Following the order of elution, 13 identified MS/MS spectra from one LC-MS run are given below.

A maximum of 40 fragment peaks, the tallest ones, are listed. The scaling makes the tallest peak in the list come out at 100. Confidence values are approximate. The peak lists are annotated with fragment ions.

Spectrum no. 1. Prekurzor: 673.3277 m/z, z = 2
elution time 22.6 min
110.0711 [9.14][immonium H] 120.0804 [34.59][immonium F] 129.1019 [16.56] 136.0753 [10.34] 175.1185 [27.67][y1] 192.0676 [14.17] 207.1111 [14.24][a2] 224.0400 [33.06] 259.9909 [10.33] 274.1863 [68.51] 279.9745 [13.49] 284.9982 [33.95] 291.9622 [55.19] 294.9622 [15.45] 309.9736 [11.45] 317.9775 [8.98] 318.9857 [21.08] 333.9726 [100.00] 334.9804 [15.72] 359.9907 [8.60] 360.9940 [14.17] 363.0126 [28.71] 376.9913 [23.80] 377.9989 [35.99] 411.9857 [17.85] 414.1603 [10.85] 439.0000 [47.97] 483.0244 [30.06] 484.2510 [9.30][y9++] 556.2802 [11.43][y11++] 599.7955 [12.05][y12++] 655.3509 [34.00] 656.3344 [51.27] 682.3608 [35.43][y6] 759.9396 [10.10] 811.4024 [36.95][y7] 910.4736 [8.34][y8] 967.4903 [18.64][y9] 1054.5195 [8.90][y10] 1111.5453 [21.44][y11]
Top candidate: FSGSGVEGHELAR
Certainty: confident
Could also be: -
Modified residues: none
Bond coverage: 8 of 12

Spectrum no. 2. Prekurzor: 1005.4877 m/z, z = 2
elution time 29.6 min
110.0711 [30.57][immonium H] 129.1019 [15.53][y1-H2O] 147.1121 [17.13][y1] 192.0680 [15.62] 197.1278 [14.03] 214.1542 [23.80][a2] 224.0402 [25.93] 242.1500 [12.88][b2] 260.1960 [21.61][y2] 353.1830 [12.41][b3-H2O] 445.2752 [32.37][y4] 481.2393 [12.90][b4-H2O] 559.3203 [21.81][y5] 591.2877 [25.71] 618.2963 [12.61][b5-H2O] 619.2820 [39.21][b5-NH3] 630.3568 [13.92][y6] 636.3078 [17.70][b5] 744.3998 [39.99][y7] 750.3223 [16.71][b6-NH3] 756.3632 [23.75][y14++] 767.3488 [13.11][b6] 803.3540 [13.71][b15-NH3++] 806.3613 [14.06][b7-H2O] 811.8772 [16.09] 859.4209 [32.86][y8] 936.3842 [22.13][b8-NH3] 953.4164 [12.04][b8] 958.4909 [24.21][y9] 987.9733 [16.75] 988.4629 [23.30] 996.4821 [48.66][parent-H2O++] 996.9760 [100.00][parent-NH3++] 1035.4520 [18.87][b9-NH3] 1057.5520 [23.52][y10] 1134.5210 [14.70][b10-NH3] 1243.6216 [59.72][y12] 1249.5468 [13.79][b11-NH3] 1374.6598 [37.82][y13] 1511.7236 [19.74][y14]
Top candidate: QIEQHMGEVVDNANGQLK
Certainty: confident
Could also be: -
Modified residues: none
Bond coverage: 13 of 17

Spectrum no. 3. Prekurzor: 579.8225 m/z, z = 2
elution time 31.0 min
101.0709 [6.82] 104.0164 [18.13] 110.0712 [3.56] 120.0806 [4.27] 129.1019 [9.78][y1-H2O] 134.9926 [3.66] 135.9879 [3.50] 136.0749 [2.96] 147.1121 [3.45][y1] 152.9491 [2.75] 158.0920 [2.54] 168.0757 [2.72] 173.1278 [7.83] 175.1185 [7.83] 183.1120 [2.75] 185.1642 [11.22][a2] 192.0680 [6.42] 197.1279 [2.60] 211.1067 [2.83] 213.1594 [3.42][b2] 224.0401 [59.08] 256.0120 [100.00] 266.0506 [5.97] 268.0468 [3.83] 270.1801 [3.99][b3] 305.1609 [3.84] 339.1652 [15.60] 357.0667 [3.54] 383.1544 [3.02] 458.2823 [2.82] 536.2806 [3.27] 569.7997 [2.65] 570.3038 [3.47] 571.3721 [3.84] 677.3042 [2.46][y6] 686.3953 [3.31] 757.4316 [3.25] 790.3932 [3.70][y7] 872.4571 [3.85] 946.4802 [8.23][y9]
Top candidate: VIGVINDSVDK
Certainty: fairly confident
Could also be: -
Modified residues: none
Bond coverage: 5 of 10

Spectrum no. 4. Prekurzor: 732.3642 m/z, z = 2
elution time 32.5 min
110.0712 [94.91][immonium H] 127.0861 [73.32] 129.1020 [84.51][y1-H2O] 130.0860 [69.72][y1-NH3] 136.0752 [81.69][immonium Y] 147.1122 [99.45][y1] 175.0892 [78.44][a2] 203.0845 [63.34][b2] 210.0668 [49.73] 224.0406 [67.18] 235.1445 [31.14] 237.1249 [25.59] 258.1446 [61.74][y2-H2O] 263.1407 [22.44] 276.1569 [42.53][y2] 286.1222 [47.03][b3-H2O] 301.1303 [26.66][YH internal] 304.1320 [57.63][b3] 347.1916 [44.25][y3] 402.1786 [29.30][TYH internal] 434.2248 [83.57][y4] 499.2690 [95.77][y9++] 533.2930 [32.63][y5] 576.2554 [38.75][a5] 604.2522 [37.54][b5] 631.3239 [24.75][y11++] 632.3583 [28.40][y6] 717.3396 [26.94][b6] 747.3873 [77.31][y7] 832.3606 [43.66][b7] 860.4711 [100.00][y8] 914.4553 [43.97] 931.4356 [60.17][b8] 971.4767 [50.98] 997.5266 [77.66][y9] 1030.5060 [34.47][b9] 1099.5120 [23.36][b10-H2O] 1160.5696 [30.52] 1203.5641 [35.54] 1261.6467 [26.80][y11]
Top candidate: AMTYHLDVVSAEK
Certainty: confident
Could also be: -
Modified residues: none
Bond coverage: 11 of 12

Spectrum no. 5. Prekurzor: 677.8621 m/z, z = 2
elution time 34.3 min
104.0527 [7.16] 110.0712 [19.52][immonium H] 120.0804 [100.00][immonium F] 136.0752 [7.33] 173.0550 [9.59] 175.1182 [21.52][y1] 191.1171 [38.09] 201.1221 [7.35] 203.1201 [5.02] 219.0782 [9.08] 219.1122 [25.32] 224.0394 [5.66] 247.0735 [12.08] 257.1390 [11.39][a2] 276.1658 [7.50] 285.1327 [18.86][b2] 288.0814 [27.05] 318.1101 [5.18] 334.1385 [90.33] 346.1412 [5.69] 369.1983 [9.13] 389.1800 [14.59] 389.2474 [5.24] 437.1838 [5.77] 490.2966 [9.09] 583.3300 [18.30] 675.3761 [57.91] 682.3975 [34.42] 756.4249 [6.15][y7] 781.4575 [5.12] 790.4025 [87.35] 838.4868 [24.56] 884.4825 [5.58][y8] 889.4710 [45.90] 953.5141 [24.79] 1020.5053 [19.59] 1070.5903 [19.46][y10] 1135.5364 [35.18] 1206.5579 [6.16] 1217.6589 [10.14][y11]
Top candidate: HFSVQGPLNISR
Certainty: fairly confident
Could also be: -
Modified residues: none
Bond coverage: 5 of 11
Likely co-fragmented peptide: FADMVDGQTITR [z=2] - b2 219.1122, y2 276.1658, b3 334.1385, y3 389.2474, y4 490.2966, y6 675.3761, y7 790.4025, y8 889.4710, y9 1020.5053, y10 1135.5364

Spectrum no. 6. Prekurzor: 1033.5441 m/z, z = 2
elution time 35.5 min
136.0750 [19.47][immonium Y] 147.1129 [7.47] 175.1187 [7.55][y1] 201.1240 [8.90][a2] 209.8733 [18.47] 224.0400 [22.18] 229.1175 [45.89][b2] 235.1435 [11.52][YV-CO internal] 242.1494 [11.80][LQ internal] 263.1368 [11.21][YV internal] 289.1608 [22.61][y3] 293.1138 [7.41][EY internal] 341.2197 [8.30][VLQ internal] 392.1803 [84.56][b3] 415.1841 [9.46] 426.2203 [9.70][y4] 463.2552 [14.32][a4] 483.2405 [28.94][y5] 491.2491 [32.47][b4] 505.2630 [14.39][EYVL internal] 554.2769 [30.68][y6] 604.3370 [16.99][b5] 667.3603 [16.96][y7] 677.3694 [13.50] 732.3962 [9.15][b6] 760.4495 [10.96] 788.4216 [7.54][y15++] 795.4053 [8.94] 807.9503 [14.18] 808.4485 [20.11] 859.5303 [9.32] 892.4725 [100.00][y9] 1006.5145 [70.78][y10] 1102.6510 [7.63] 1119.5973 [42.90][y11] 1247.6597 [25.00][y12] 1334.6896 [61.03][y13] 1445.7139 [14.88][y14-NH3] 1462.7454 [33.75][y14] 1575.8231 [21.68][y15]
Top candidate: VEYVLQSQINPQLAGHGGR
Certainty: confident
Could also be: -
Modified residues: none
Bond coverage: 15 of 18

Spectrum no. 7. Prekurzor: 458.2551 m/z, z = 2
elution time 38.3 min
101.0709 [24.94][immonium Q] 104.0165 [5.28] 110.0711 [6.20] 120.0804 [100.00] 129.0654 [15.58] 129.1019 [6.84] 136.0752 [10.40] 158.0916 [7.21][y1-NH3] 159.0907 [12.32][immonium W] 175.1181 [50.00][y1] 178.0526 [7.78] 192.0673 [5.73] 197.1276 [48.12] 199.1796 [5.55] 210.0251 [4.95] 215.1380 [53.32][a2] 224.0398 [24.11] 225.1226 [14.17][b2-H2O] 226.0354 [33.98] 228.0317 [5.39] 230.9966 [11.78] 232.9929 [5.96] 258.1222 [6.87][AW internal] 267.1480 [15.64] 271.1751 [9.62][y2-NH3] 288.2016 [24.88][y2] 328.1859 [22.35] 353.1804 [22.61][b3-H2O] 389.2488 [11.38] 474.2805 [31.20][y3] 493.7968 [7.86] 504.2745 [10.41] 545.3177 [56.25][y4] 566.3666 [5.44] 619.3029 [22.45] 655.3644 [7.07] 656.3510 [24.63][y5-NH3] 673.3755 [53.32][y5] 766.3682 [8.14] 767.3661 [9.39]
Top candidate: EIQAWLR
Certainty: confident
Could also be: -
Modified residues: none
Bond coverage: 5 of 6
Likely co-fragmented peptide: FFDDLTR [z=2] - y3 389.2488, y4 504.2745, y5 619.3029, y6 766.3682

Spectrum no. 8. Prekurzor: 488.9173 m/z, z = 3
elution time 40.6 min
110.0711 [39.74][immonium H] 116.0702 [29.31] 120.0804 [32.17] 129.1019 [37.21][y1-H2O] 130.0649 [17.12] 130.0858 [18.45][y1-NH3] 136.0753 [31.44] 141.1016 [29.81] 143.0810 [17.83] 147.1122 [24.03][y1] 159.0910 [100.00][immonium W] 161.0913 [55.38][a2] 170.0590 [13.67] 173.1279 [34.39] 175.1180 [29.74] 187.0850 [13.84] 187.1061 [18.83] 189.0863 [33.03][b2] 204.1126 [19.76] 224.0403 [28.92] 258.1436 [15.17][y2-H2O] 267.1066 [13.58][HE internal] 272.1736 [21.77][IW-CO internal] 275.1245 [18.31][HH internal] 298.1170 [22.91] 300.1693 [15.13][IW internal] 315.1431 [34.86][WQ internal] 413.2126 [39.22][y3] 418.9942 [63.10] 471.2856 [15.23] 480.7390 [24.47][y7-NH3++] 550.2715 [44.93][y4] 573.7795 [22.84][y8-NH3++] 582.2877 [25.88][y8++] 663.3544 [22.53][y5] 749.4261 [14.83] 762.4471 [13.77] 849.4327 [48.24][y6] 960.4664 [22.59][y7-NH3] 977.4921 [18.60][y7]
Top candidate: TSIWQWIHHEK
Certainty: confident
Could also be: -
Modified residues: none
Bond coverage: 8 of 10

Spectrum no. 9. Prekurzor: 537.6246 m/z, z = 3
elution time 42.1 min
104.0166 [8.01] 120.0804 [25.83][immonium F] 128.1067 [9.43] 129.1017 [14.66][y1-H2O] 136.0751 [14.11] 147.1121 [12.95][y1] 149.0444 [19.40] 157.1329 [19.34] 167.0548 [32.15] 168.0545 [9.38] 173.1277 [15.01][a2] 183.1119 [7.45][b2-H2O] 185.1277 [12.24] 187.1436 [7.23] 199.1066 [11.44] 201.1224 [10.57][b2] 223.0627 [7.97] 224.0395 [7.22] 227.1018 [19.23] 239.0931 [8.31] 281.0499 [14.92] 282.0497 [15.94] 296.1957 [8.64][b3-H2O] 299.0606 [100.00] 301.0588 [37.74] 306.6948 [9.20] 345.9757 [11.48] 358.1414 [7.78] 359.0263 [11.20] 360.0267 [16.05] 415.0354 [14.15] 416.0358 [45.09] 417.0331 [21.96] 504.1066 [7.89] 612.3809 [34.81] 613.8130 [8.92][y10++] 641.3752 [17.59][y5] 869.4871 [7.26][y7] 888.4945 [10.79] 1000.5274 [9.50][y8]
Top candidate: VTLAPEMVEPHFIK
Certainty: fairly confident
Could also be: -
Modified residues: none
Bond coverage: 6 of 13

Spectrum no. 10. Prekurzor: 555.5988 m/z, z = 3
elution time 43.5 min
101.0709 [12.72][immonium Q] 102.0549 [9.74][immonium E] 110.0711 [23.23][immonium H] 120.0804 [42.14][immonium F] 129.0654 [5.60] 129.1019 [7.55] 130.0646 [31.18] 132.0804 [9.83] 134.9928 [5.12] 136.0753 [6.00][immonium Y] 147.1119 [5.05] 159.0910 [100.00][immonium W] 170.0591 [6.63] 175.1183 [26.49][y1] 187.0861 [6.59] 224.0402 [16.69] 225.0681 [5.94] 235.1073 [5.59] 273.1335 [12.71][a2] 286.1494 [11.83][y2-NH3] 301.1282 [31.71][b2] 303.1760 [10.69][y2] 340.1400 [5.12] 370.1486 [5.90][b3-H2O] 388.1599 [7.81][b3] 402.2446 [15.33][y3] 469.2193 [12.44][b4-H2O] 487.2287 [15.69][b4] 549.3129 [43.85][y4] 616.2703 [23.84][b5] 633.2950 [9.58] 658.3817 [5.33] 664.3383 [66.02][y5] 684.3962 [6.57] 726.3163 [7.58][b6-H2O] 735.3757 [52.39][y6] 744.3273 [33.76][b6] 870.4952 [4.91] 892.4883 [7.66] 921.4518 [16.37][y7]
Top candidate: HYSVEQWADFVQR
Certainty: confident
Could also be: -
Modified residues: none
Bond coverage: 11 of 12

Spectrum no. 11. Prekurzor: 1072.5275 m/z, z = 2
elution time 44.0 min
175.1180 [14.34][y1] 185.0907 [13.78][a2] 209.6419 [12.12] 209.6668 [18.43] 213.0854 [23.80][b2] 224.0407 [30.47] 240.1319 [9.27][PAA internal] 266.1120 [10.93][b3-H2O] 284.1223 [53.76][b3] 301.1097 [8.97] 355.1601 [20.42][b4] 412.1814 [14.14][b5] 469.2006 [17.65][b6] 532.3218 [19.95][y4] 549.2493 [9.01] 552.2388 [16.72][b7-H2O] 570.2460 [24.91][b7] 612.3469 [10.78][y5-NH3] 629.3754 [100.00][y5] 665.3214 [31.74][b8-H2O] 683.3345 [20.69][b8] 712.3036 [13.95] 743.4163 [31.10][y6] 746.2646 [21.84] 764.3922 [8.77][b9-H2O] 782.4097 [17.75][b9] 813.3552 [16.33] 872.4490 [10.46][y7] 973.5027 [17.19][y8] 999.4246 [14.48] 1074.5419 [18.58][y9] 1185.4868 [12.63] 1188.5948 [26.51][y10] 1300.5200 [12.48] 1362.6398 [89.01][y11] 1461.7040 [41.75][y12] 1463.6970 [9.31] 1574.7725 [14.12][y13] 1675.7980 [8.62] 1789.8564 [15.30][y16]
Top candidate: DPAAGGTLVC[+71.0371]NTTENPPLFR
Certainty: fairly confident
Could also be: -

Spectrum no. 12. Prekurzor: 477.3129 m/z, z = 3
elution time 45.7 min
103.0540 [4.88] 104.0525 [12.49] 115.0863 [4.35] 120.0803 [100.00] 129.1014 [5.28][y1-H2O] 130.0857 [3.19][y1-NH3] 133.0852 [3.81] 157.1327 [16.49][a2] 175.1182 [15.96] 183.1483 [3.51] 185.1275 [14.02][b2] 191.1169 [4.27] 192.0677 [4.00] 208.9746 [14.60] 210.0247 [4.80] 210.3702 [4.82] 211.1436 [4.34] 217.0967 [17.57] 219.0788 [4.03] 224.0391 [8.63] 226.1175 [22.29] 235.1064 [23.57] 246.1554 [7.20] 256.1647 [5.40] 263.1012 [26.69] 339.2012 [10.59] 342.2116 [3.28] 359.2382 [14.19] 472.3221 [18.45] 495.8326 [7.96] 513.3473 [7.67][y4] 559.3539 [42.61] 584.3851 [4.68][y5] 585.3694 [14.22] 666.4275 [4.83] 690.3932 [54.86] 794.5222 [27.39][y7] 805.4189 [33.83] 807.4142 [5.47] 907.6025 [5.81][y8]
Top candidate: ALLPQLPIAPLRK
Certainty: fairly confident
Could also be: -
Modified residues: none
Bond coverage: 5 of 12
Likely co-fragmented peptide: FDMSLLAR [z=2] - y1 175.1182, y2 246.1554, b2 263.1012, y3 359.2382, y4 472.3221, y5 559.3539, y6 690.3932, y7 805.4189

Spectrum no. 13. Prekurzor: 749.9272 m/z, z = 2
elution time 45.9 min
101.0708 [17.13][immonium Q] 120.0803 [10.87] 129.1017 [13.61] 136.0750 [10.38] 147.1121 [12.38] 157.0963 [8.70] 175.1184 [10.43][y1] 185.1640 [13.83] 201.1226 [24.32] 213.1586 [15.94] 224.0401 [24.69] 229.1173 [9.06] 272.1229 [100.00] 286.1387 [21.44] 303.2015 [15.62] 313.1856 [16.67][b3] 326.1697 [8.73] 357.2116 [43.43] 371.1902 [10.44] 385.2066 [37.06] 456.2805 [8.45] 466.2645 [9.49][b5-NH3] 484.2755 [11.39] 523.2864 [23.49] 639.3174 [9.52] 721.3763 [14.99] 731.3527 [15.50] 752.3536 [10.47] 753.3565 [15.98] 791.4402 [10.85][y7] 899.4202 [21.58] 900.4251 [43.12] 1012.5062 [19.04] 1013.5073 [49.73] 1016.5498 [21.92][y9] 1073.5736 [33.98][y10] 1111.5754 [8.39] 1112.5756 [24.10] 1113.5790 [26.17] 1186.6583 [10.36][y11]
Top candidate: LAQLGPQGMLTTLR
Certainty: fairly confident
Could also be: -
Modified residues: none
Bond coverage: 5 of 13
Likely co-fragmented peptide: VGDIVIFNDGYGVK [z=2] - y1 147.1121, b2 157.0963, b3 272.1229, y3 303.2015, b4 385.2066, b5 484.2755, y5 523.2864, y7 752.3536, y8 899.4202, y9 1012.5062, y10 1111.5754

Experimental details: Proteolysis was carried out with trypsin. Recorded on Q Exactive HF.